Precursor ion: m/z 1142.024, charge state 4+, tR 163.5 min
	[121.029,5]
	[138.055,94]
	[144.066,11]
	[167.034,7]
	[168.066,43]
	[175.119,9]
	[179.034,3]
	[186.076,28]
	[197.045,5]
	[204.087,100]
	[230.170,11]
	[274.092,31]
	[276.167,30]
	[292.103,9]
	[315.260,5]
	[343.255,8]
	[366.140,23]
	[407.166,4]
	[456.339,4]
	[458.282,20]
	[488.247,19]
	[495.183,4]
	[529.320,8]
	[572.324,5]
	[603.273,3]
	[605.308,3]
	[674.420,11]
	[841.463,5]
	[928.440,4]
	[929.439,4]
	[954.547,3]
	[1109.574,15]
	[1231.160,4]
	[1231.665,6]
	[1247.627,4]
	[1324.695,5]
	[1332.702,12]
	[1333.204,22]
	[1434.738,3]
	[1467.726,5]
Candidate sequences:
1) [TMT6plex]-LDAPTNLQFVNETDSTVLVR plus an N-glycan near 2102 Da; its composition is open, taking the precursor as the M+2 isotope peak (probable, 90%)
Precursor neutral mass: 4564.067 Da
Peak annotations:
	[121.029,5] [?]
	[138.055,94] [HexNAc fragment oxonium]
	[144.066,11] [HexNAc fragment oxonium]
	[167.034,7] [?]
	[168.066,43] [HexNAc-2H2O oxonium]
	[175.119,9] [y1]
	[179.034,3] [?]
	[186.076,28] [HexNAc-H2O oxonium]
	[197.045,5] [?]
	[204.087,100] [HexNAc oxonium]
	[230.170,11] [cleaved tag]
	[274.092,31] [?]
	[276.167,30] [?]
	[292.103,9] [?]
	[315.260,5] [a1]
	[343.255,8] [b1]
	[366.140,23] [HexHexNAc oxonium]
	[407.166,4] [?]
	[456.339,4] [?]
	[458.282,20] [b2]
	[488.247,19] [?]
	[495.183,4] [?]
	[529.320,8] [b3]
	[572.324,5] [?]
	[603.273,3] [?]
	[605.308,3] [?]
	[674.420,11] [y6]
	[841.463,5] [b6]
	[928.440,4] [?]
	[929.439,4] [?]
	[954.547,3] [b7]
	[1109.574,15] [?]
	[1231.160,4] [Y0++]
	[1231.665,6] [Y0++ 13C]
	[1247.627,4] [?]
	[1324.695,5] [?]
	[1332.702,12] [Y1++]
	[1333.204,22] [Y1++ 13C]
	[1434.738,3] [?]
	[1467.726,5] [?]

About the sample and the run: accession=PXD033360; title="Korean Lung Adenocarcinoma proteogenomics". Sample species: Homo sapiens. The sample: material: lung tissue; clinical group: never-smoker lung adenocarcinoma without EGFR or ALK alteration; extract: tryptic peptides, high-pH reversed-phase fraction, global proteome; fraction: 4. Protease: trypsin. Mass spectrometer Q Exactive, fragmentation HCD.